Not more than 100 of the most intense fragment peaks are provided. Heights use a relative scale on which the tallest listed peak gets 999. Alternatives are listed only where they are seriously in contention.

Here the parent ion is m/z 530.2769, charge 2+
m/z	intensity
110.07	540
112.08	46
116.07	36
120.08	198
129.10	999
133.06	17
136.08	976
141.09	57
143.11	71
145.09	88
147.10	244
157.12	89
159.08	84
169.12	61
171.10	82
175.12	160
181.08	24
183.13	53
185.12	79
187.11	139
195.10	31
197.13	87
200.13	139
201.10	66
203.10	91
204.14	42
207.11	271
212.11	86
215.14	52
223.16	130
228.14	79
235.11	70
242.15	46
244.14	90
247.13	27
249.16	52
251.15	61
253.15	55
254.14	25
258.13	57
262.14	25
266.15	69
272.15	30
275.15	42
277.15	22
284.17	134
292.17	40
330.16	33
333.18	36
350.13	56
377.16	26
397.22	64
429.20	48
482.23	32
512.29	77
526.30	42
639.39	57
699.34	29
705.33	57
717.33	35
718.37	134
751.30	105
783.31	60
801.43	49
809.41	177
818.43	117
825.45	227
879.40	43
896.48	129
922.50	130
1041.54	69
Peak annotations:
526.30 → y4+
639.39 → y5+ +L
825.45 → y7+ +DA
896.48 → y8+ +A
235.11 → b2+ +YA
350.13 → b3+ +D
129.10 → y1-H2O+
207.11 → a2+
429.20 → internal DALE
110.07 → Imm-H
136.08 → Imm-Y
Potential peptides:
#1 YADALEIHK [very high, 99%]
PTMs: none; Calculated monoisotopic mass: 1058.5397 Da; Error: -0.4 ppm; Explained intensity: 44%; Bonds covered: 5 of 8; Observed mass: 1058.539 Da; Residues the ladder does not order: E6-K9

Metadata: Protease for the digest: trypsin.